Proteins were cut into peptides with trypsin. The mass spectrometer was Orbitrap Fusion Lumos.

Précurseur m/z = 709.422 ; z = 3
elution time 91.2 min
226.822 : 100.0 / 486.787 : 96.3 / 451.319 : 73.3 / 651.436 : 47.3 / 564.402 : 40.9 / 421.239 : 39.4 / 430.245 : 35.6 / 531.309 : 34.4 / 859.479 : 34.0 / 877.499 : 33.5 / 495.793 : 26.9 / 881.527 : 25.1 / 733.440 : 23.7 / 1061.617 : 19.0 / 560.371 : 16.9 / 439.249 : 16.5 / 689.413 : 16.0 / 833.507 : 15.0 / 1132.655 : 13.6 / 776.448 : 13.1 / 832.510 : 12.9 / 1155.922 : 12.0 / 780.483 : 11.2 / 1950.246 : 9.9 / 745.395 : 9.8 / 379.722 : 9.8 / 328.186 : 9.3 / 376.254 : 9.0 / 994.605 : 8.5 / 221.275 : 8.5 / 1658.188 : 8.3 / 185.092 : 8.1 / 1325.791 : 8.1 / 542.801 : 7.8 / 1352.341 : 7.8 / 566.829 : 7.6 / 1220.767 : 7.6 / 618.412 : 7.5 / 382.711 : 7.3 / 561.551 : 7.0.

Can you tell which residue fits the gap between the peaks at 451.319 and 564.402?
The residue matching the gap of 113.083 is leucine or isoleucine (L/I), residue mass 113.084.

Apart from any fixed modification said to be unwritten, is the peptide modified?
Yes, a TMTpro tag on the N-terminus and a TMTpro tag on K15.

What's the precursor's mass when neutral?
Subtract 1.00728 from the m/z and multiply the result by 3: 2125.244 Da.

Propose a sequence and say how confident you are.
{"[+304.2071]-AALESTLAAITESLK[+304.2071]": 0.99}

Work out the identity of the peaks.
376.254 b1, 451.319 y1, 560.371 b3, 564.402 y2, 651.436 y3, 689.413 b4, 776.448 b5, 780.483 y4, 859.479 b6-H2O, 877.499 b6, 881.527 y5, 994.605 y6, 1061.617 b8, 1132.655 b9

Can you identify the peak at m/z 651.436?
m/z 651.436 is y3: the last 3 residues (SLK), charge 1+.